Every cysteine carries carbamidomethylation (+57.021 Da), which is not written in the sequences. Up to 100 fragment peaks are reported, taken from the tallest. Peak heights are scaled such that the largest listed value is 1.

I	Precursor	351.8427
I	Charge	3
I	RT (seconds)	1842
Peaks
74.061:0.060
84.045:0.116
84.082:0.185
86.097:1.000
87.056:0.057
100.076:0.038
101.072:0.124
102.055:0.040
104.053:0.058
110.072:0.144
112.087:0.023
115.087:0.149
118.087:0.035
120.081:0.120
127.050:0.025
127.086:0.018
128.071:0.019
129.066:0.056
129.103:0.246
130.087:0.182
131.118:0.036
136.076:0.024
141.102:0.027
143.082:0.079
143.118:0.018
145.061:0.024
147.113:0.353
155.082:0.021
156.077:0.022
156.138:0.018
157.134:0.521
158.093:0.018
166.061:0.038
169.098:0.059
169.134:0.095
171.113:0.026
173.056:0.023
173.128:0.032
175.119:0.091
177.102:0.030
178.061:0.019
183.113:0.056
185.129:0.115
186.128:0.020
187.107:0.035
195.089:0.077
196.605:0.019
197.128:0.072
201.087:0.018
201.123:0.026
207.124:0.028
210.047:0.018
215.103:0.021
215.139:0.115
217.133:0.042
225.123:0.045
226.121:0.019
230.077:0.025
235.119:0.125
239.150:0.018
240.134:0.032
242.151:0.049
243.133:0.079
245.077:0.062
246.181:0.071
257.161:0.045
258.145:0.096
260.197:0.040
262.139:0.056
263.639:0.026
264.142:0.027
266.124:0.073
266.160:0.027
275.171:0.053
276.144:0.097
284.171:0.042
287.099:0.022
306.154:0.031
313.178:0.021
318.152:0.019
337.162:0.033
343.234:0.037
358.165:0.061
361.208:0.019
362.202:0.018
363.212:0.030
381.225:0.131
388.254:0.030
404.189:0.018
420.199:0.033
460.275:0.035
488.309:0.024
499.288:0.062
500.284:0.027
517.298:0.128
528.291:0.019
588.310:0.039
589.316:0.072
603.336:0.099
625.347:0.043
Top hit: AAGDNPFPHK
Probability correct: 0.99
Molecular formula: C47H68N14O14 | Calculated monoisotopic mass: 1052.5039 Da | Explained intensity: 27% | Backbone bonds with an ion: 6 of 9 | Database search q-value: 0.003 | Precursor neutral mass: 1052.506 Da | Stretches of unproven order: G3-N5
Fragment assignments:
74.061 y1++
84.082 Imm-K-NH3
87.056 Imm-N
110.072 Imm-H
115.087 a2
120.081 Imm-F
129.103 y1-H2O
130.087 y1-NH3
143.082 b2
147.113 y1
266.160 y2-H2O
284.171 y2
313.178 y5++
363.212 y3-H2O
381.225 y3
528.291 y4
625.347 y5

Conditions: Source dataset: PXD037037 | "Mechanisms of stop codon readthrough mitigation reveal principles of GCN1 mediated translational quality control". Organisms in this study: Caenorhabditis elegans and Homo sapiens. Proteins were cut into peptides with trypsin. Measured on Q Exactive HF (HCD).